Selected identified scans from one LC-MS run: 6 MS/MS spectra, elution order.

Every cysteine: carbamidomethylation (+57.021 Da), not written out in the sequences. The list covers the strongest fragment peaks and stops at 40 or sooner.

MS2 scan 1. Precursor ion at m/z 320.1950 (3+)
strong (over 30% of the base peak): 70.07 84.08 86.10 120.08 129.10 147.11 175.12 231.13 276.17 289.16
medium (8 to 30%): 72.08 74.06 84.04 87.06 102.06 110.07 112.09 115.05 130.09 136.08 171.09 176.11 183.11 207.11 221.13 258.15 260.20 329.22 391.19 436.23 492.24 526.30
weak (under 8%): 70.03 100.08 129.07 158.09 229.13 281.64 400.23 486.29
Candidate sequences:
#1 KDTKPELK [probable, 90%]
PTMs: none | Theoretical neutral mass: 957.5495 Da | Precursor error: +14.2 ppm | Share of listed intensity explained: 45% | Order not fixed by the main ion series: K1-K4, P5-E6
Fragment assignments:
70.07	immonium P
74.06	y(1)++
84.04	immonium E-H2O
84.08	immonium K-NH3
86.10	immonium L/I
102.06	immonium E
129.10	y(1)-H2O
130.09	y(1)-NH3
147.11	y(1)
260.20	y(2)
486.29	y(4)

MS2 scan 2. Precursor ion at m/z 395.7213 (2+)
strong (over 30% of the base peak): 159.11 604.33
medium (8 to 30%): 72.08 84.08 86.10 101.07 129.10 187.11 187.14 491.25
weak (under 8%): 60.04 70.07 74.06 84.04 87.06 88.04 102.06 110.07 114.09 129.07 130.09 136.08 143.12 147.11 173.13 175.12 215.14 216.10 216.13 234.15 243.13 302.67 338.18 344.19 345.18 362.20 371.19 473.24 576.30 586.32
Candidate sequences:
#1 SVLEQSK [secure, 99%]
PTMs: none | Theoretical neutral mass: 789.4232 Da | Precursor error: +6.1 ppm | Share of listed intensity explained: 83% | Order not fixed by the main ion series: S1-V2
Fragment assignments:
60.04	a(1)
72.08	immonium V
84.04	immonium E-H2O
84.08	immonium K-NH3
86.10	immonium L/I
101.07	immonium Q
102.06	immonium E
129.10	y(1)-H2O
130.09	y(1)-NH3
147.11	y(1)
159.11	a(2)
187.11	b(2)
215.14	int(LE-CO)
216.10	int(QS)
216.13	y(2)-H2O
234.15	y(2)
243.13	int(LE)
302.67	y(5)++
344.19	y(3)-H2O
345.18	y(3)-NH3
362.20	y(3)
371.19	int(LEQ)
473.24	y(4)-H2O
491.25	y(4)
586.32	y(5)-H2O
604.33	y(5)

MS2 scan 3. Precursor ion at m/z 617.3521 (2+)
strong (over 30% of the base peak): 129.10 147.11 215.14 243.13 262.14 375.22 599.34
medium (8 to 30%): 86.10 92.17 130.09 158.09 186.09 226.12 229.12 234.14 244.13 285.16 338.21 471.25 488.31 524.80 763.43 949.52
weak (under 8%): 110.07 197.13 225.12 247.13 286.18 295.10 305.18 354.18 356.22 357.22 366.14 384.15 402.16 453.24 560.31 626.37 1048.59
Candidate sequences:
#1 NAVSVHHALASK [probable, 90%]
PTMs: none | Theoretical neutral mass: 1232.6626 Da | Precursor error: +21.9 ppm | Share of listed intensity explained: 34% | Order not fixed by the main ion series: S4-V5, H7-L9
Fragment assignments:
86.10	immonium L/I
110.07	immonium H
129.10	y(1)-H2O
130.09	y(1)-NH3
147.11	y(1)
158.09	a(2)
186.09	b(2)
234.14	y(2)
285.16	b(3)
286.18	int(VSV)
305.18	y(3)
354.18	b(4)-H2O
357.22	int(AVSV)
524.80	y(10)++
560.31	y(11)++
626.37	y(6)
763.43	y(7)
949.52	y(9)
1048.59	y(10)

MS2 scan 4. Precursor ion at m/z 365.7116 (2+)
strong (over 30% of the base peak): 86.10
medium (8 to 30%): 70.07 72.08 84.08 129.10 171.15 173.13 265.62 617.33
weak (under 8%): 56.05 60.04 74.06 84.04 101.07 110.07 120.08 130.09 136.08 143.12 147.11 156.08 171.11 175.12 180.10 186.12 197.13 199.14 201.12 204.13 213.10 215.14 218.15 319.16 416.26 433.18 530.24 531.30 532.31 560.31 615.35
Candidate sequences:
#1 LGLQDGK [secure, 98%]
PTMs: none | Theoretical neutral mass: 729.4021 Da | Precursor error: +8.9 ppm | Share of listed intensity explained: 57% | Order not fixed by the main ion series: L3-Q4
Fragment assignments:
84.04	immonium Q-NH3
84.08	immonium K-NH3
86.10	immonium L/I
101.07	immonium Q
129.10	y(1)-H2O
130.09	y(1)-NH3
143.12	a(2)
147.11	y(1)
171.11	b(2)
186.12	y(2)-H2O
204.13	y(2)
319.16	y(3)
560.31	y(5)
617.33	y(6)

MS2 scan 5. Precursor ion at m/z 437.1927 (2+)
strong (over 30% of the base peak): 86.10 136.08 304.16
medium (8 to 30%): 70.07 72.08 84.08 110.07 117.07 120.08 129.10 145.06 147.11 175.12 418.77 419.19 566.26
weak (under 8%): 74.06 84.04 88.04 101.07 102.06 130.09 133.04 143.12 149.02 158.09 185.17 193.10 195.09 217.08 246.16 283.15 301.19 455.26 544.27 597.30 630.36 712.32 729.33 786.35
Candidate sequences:
#1 SGYFDER [secure, 99%]
PTMs: none | Theoretical neutral mass: 872.3664 Da | Precursor error: +5.0 ppm | Share of listed intensity explained: 55% | Order not fixed by the main ion series: none
Fragment assignments:
84.04	immonium E-H2O
88.04	immonium D
102.06	immonium E
117.07	a(2)
120.08	immonium F
136.08	immonium Y
145.06	b(2)
158.09	y(1)-NH3
175.12	y(1)
304.16	y(2)
419.19	y(3)
566.26	y(4)
729.33	y(5)
786.35	y(6)

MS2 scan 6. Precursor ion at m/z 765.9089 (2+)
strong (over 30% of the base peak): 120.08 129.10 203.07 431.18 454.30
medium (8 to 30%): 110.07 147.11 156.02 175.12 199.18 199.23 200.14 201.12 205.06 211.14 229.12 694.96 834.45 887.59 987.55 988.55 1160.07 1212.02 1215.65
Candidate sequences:
#1 DSLDLASDFLPPIK [probable, 90%]
PTMs: none | Theoretical neutral mass: 1529.7977 Da | Precursor error: +3.6 ppm | Share of listed intensity explained: 67% | Order not fixed by the main ion series: D1-S2, A6-L10, P11-I13
Fragment assignments:
120.08	immonium F
129.10	y(1)-H2O
147.11	y(1)
201.12	int(SL)
203.07	b(2)
211.14	int(LP)
229.12	int(LD)
431.18	b(4)
454.30	y(4)
987.55	y(9)
988.55	y(9) isotope
1215.65	y(11)

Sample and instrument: Organism of origin: Mus musculus. The study tests a simple gas-curtain device (NanoBlow) that keeps contaminant ions out of the mass spectrometer inlet during nanoLC-MS. A mouse brain tryptic digest was injected repeatedly at two peptide loads to follow contaminant build-up and peptide identifications over many injections. Whole mouse brain lysed in SDC, reduced/alkylated, trypsin digested, HLB-SPE cleanup; Easy-nLC 1000 with 7 cm C18-AQ column, 12 or 120 min gradients, Q Exactive positive mode, top-15 DDA HCD. Experimental condition: material: brain tryptic digest; dose: 100 ng peptide injected. The peptides result from digestion with trypsin. Note that the data were acquired on Q Exactive with HCD fragmentation.